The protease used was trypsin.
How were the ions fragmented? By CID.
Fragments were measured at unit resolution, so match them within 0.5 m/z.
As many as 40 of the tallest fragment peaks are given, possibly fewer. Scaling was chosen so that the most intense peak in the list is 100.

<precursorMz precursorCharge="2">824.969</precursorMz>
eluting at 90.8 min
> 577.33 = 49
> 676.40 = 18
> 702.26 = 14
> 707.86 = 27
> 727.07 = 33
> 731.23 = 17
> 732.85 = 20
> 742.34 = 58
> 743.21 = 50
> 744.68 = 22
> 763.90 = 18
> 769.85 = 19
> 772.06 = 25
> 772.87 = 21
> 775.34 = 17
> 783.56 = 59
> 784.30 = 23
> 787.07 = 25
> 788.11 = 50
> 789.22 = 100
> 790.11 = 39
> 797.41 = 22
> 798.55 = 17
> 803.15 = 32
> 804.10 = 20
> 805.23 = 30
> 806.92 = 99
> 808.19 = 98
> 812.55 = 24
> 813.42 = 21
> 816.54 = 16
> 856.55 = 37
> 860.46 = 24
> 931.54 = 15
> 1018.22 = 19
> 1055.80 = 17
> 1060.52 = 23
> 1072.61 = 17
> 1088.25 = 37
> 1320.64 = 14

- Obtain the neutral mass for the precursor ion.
  In daltons, 1647.923, from (m/z − 1.00728) × 2.

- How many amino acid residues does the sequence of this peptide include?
  It has 15 residues.

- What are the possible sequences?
    QLSFLEAALVPFVSK | very strong

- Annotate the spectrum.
  577.33 is y5 | 676.40 is y6 | 931.54 is y9 | 1060.52 is y10 | 1320.64 is y12 | 1072.61 is b10 | 789.22 is b7 or y7 | 860.46 is y8 or b8

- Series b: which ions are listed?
  b10.